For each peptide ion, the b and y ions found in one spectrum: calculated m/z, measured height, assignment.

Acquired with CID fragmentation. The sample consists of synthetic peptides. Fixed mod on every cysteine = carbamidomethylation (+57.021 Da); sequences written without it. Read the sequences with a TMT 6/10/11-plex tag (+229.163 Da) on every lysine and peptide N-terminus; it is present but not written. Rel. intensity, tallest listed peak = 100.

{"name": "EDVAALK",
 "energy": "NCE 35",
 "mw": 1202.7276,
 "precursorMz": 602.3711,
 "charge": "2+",
 "Mz": [359.213, 376.276, 474.240, 489.360, 560.397, 573.308, 631.434, 644.345, 715.382, 730.502, 828.466, 845.529],
 "y": [17, 33, 100, 24, 27, 30, 38, 25, 28, 68, 20, 23],
 "ann": ["b1", "y1", "b2", "y2", "y3", "b3", "y4", "b4", "b5", "y5", "b6", "y6"]}

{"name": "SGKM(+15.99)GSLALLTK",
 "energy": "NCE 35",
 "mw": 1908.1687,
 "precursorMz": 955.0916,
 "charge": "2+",
 "Mz": [317.202, 376.276, 444.310, 477.323, 511.789, 568.331, 589.854, 590.407, 603.849, 660.391, 703.492, 716.934, 731.482, 767.457, 768.483, 774.529, 796.994, 878.517, 887.613, 935.538, 974.645, 1022.570, 1031.666, 1135.655, 1178.702, 1206.692, 1319.776, 1432.860, 1533.907, 1592.981],
 "y": [4, 100, 1, 96, 8, 10, 6, 80, 15, 35, 79, 14, 61, 27, 20, 67, 36, 69, 70, 19, 25, 10, 58, 29, 16, 45, 51, 56, 24, 5],
 "ann": ["b1", "y1", "y6²⁺", "y2", "b6²⁺", "b7²⁺", "y9²⁺", "y3", "b8²⁺", "b9²⁺", "y4", "b10²⁺", "b3", "b11²⁺", "y10²⁺", "y5", "y11²⁺", "b4", "y6", "b5", "y7", "b6", "y8", "b7", "y9", "b8", "b9", "b10", "b11", "y11"]}

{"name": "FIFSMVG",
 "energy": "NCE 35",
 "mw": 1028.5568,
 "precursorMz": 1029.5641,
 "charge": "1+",
 "Mz": [377.239, 490.323, 637.391, 724.423, 855.464, 954.532],
 "y": [12, 21, 25, 36, 76, 100],
 "ann": ["b1", "b2", "b3", "b4", "b5", "b6"]}

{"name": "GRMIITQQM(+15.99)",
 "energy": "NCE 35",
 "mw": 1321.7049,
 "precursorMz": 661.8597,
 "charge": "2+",
 "Mz": [515.307, 523.218, 579.337, 800.501, 1029.608, 1157.666],
 "y": [14, 7, 100, 14, 14, 7],
 "ann": ["b7²⁺", "y4", "b8²⁺", "b5", "b7", "b8"]}

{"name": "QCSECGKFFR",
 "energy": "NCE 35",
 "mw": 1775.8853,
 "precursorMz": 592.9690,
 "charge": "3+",
 "Mz": [175.119, 322.187, 358.229, 413.760, 442.271, 469.256, 518.259, 522.287, 586.808, 605.291, 630.324, 654.826, 710.339, 728.360, 734.334, 801.894, 826.514, 883.535, 894.365, 951.386, 1043.566, 1419.671],
 "y": [9, 2, 15, 5, 9, 6, 15, 94, 35, 9, 10, 63, 40, 65, 44, 100, 8, 2, 4, 2, 3, 1],
 "ann": ["y1", "y2", "b1", "y4²⁺", "y5²⁺", "y3", "b2", "y6²⁺", "y7²⁺", "b3", "y8²⁺", "b7²⁺", "y9²⁺", "b8²⁺", "b4", "b9²⁺", "y4", "y5", "b5", "b6", "y6", "y9"]}

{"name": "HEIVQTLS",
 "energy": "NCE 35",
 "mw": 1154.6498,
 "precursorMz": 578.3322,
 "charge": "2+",
 "Mz": [219.134, 320.182, 418.745, 448.240, 469.269, 496.272, 525.811, 547.309, 609.356, 708.424, 789.435, 836.483, 937.530],
 "y": [3, 5, 24, 19, 100, 5, 92, 32, 11, 16, 5, 22, 5],
 "ann": ["y2", "y3", "b5²⁺", "y4", "b6²⁺", "b2", "b7²⁺", "y5", "b3", "b4", "y7", "b5", "b6"]}

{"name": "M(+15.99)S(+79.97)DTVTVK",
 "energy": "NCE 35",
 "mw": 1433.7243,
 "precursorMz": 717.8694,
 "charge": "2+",
 "Mz": [376.276, 377.206, 388.758, 446.271, 475.344, 544.204, 576.392, 659.231, 675.460, 760.279, 776.508, 859.347, 891.535, 960.395, 1058.533, 1059.463],
 "y": [62, 17, 1, 41, 21, 16, 64, 55, 35, 7, 100, 7, 60, 11, 8, 10],
 "ann": ["y1", "b1", "y5²⁺", "y6²⁺", "y2", "b2", "y3", "b3", "y4", "b4", "y5", "b5", "y6", "b6", "y7", "b7"]}

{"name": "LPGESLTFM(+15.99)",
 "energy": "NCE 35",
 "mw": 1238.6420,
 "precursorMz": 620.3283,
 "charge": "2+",
 "Mz": [313.122, 343.254, 414.169, 497.328, 527.253, 614.285, 626.371, 713.403, 743.328, 826.487, 897.402, 927.535, 1074.603],
 "y": [63, 54, 47, 6, 10, 2, 6, 9, 2, 78, 68, 93, 100],
 "ann": ["y2", "b1", "y3", "b3", "y4", "y5", "b4", "b5", "y6", "b6", "y8", "b7", "b8"]}

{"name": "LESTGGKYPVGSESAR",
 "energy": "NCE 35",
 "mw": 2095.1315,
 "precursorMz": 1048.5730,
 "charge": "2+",
 "Mz": [333.188, 343.254, 401.706, 462.231, 472.297, 549.263, 559.329, 606.284, 647.874, 660.377, 661.867, 690.378, 696.400, 705.353, 717.398, 718.888, 745.935, 769.412, 774.419, 802.405, 812.928, 817.961, 877.450, 882.483, 925.999, 961.517, 965.469, 1131.677, 1294.741, 1322.727, 1379.748, 1391.793, 1436.770, 1490.862, 1537.817, 1547.883, 1624.849, 1634.915, 1753.892, 1763.958, 1850.990, 1922.027],
 "y": [12, 8, 1, 3, 28, 6, 14, 35, 7, 28, 4, 7, 2, 8, 9, 7, 15, 10, 14, 100, 77, 6, 22, 18, 18, 37, 43, 52, 71, 7, 14, 3, 41, 37, 19, 6, 52, 6, 27, 29, 5, 27],
 "ann": ["y3", "b1", "y8²⁺", "y4", "b2", "y5", "b3", "y6", "b8²⁺", "b4", "y10²⁺", "y11²⁺", "b9²⁺", "y7", "b5", "y12²⁺", "b10²⁺", "y13²⁺", "b6", "y8", "y14²⁺", "b12²⁺", "y15²⁺", "b13²⁺", "b14²⁺", "b15²⁺", "y9", "b7", "b8", "y10", "y11", "b9", "y12", "b10", "y13", "b11", "y14", "b12", "y15", "b13", "b14", "b15"]}

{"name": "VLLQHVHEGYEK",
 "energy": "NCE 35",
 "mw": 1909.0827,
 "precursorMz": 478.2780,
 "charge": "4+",
 "Mz": [253.163, 329.239, 334.694, 363.205, 376.276, 395.903, 409.882, 410.766, 414.910, 427.727, 442.323, 452.568, 460.300, 469.264, 490.263, 496.256, 505.318, 512.279, 527.958, 528.829, 545.790, 555.407, 593.351, 614.320, 621.861, 668.382, 678.349, 683.465, 703.393, 725.403, 854.446, 919.593, 991.505],
 "y": [2, 2, 6, 1, 69, 10, 9, 12, 40, 4, 15, 3, 100, 23, 1, 3, 42, 61, 1, 25, 12, 20, 19, 20, 27, 7, 4, 8, 21, 4, 1, 3, 1],
 "ann": ["y2²⁺", "b1", "y3²⁺", "y4²⁺", "y1", "b8³⁺", "y8³⁺", "b5²⁺", "b9³⁺", "y5²⁺", "b2", "y9³⁺", "b6²⁺", "b10³⁺", "y10³⁺", "y6²⁺", "y2", "b11³⁺", "y11³⁺", "b7²⁺", "y7²⁺", "b3", "b8²⁺", "y8²⁺", "b9²⁺", "y3", "y9²⁺", "b4", "b10²⁺", "y4", "y5", "b6", "y6"]}